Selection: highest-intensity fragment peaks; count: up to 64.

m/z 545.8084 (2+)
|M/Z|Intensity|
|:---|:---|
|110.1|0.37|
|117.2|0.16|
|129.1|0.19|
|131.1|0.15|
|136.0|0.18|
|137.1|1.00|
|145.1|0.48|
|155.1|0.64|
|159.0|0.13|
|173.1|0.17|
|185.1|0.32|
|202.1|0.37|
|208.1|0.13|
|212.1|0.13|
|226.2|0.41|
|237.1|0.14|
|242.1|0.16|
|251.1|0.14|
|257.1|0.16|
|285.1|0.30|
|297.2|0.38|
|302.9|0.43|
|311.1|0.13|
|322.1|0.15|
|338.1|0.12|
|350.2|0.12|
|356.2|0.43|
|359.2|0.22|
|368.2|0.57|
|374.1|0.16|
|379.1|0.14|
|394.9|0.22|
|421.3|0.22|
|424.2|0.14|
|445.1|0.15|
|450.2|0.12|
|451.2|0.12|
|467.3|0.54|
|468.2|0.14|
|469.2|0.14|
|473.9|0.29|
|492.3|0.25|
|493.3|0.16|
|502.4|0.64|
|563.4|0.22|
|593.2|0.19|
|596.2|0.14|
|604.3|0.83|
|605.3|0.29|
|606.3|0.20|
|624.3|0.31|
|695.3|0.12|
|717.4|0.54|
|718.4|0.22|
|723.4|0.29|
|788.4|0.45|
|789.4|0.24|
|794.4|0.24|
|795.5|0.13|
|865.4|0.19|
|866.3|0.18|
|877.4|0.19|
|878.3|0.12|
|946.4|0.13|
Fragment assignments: 155.1 is y1, 226.2 is y2, 297.2 is y3, 368.2 is y4, 467.3 is y5, 604.3 is y6, 302.9 is y6(2+), 717.4 is y7, 359.2 is y7(2+), 788.4 is y8, 394.9 is y8(2+), 946.4 is y10, 473.9 is y10(2+), 502.4 is y11(2+), 145.1 is b2, 202.1 is b3, 374.1 is b5, 624.3 is b7, 723.4 is b8, 794.4 is b9, 865.4 is b10, 137.1 is y1-18, 208.1 is y2-18, 350.2 is y4-18, 450.2 is y5-17, 285.1 is b4-18, 356.2 is b5-18, 596.2 is a7, 695.3 is a8, 110.1 is imm(H), 468.2 is y5+i, 605.3 is y6+i, 718.4 is y7+i, 789.4 is y8+i, 795.5 is b9+i
Rank 1: SGGTALHVAAAK[+8.0142], 99%
Explained intensity: 71%; Protein match: Protein phosphatase 1 regulatory subunit 12A (PPP1R12A, O14974); Position in protein: 198-209; Precursor neutral mass: 1089.602 Da

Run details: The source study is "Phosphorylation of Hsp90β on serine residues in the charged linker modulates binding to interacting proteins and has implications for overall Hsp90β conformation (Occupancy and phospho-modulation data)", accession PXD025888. organism=Homo sapiens. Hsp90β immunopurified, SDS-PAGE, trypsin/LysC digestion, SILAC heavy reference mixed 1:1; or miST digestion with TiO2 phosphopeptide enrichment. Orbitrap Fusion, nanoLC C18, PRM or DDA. Spectra from Orbitrap Fusion. Fragment m/z values are accurate only to about 0.5.